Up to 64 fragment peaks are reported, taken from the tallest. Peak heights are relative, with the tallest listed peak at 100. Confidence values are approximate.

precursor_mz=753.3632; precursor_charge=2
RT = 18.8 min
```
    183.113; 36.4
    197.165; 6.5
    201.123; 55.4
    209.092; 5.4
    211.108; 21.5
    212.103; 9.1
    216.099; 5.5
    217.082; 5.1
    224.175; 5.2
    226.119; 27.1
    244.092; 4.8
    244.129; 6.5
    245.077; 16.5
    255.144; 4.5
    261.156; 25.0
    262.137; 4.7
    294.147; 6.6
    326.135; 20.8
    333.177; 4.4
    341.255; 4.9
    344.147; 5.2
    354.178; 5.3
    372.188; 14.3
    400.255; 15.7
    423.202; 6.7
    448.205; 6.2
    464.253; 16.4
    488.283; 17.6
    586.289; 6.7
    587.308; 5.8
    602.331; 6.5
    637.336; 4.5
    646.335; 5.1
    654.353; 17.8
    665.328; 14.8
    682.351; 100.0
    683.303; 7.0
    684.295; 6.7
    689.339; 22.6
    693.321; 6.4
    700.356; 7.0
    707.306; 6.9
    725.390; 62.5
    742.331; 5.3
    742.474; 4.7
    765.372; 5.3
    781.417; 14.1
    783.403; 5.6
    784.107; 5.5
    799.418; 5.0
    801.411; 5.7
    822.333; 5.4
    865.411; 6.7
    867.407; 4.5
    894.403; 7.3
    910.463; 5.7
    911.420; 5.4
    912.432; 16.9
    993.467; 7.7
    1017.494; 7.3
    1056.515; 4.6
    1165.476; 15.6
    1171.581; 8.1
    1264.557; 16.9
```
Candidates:
1) KIVSQQDMQDADK - 90%
Monoisotopic mass: 1504.7192 Da | Backbone bonds with an ion: 7 of 12 | Precursor neutral mass: 1504.712 Da | Order taken from the database: K1-I2, S4-Q6, M8-Q9, D12-K13
What each peak is:
ion	m/z
b2-18	224.175
y2-18	244.129
y2	262.137
y3	333.177
b3	341.255
y4	448.205
y6	707.306
b7-18	781.417
b7	799.418
y7	822.333
y10	1165.476
y11	1264.557

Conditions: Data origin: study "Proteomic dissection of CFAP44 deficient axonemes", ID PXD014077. Species: Leishmania mexicana MHOM/GT/2001/U1103. Conditions of this sample: strain: MHOM/GT/2001/U1103 Cas9 T7; material: flagellar skeletons (axonemes) of promastigotes; genotype: parental (Cas9 T7); extract: detergent- and salt-insoluble flagellar skeleton fraction. Protein digestion was performed with trypsin. Tandem mass spectra were obtained on Q Exactive by means of HCD fragmentation.